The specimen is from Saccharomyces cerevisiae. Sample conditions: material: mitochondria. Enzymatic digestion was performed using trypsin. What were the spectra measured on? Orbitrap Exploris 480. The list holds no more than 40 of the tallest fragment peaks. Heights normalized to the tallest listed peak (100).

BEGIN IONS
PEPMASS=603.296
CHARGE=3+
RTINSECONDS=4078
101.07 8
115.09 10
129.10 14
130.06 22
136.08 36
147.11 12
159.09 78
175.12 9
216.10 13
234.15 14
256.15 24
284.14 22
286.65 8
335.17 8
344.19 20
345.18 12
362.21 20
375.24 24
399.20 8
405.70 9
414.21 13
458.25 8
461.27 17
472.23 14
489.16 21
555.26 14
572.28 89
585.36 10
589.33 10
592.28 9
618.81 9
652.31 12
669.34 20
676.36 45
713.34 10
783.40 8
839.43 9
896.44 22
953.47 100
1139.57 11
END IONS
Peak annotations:
ion	m/z
y1 +K	147.11
y2 +S	234.15
y3 +Q	362.21
y4 +V	461.27
y5 +Q	589.33
y6 +S	676.36
y7 +Y	839.43
y8 +G	896.44
y9 +G	953.47
y10 +W	1139.57
y11++ +P	618.81
b5	572.28
b5++	286.65
b6 +P	669.34
b6++	335.17
y1-H2O	129.10
y3-H2O	344.19
y3-NH3	345.18
b5-NH3	555.26
b6-NH3	652.31
int. SQ	216.10
int. PW-CO	256.15
int. PW	284.14
imm. Q	101.07
imm. Y	136.08
imm. W	159.09
Candidates, best first: {"SK[Carbamidomethyl]NANPWGGYSQVQSK": "low, 45%", "[Carbamidomethyl]-SKNANPWGGYSQVQSK": "very low, 30%"}
Precursor neutral mass: 1806.866 Da